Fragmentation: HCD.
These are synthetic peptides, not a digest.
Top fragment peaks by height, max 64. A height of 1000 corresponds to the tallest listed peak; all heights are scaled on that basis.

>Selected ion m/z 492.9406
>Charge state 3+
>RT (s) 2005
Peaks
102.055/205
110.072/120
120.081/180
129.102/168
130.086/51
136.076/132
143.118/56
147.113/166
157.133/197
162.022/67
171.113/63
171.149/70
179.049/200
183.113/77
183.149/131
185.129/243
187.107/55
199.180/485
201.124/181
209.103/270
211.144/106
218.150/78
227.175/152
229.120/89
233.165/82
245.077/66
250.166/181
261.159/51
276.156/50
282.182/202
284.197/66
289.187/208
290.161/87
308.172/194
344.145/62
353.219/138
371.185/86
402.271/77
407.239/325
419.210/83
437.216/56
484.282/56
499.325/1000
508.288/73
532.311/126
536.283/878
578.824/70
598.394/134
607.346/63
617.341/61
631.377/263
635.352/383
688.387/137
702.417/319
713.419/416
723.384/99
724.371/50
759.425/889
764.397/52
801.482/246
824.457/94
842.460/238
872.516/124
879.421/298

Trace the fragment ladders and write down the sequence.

The precursor, m/z 492.9406 with charge state 3+, has neutral mass 1475.800 Da.

For the y series, read from the C-terminus and start from water plus a proton (19.018):
y1 147.113: +128.095 = K
y2 218.150: +71.037 = A
y3 289.187: +71.037 = A
y4 402.271: +113.084 = L/I
y5 499.325: +97.054 = P
y6 598.394: +99.069 = V
y7 713.419: +115.025 = D
y8 842.460: +129.041 = E
The whole peptide (MH+) lies 634.35 above the last y ion, matching an unresolved gap

The b series goes from the N-terminus, and its starting value is a proton (1.007):
b2 209.103: +208.096 = possibly A + H (order not shown)
b3 308.172: +99.069 = V
b4 407.239: +99.067 = V
b5 536.283: +129.044 = E
b6 635.352: +99.069 = V
b7 764.397: +129.045 = E
b8 879.421: +115.024 = D

Sequence with mass gaps: [gap 208.096]VVEVEDVPLAAK. Leu and Ile weigh the same, so both are written L.

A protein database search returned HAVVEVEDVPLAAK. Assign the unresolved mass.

HA accounts for the 208.096 gap (calc. 208.096).
Its calculated mass is 1475.798 Da, and the precursor gives 1475.800.

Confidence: 0.99
Peak identities: 147.113 -> y1 | 218.150 -> y2 | 289.187 -> y3 | 402.271 -> y4 | 499.325 -> y5 | 250.166 -> y5^2 | 598.394 -> y6 | 713.419 -> y7 | 842.460 -> y8 | 209.103 -> b2 | 308.172 -> b3 | 407.239 -> b4 | 536.283 -> b5 | 635.352 -> b6 | 764.397 -> b7 | 879.421 -> b8 | 129.102 -> y1-18 | 130.086 -> y1-17 | 201.124 -> y2-17 | 824.457 -> y8-18 | 290.161 -> b3-18 | 617.341 -> b6-18 | 508.288 -> a5 | 143.118 -> internal AV-28 | 157.133 -> internal LA-28 | 171.113 -> internal AV | 183.149 -> internal PL-28 | 185.129 -> internal LA | 211.144 -> internal PL | 229.120 -> internal VE | 245.077 -> internal ED | 282.182 -> internal PLA | 344.145 -> internal VED | 353.219 -> internal PLAA | 102.055 -> imm E | 110.072 -> imm H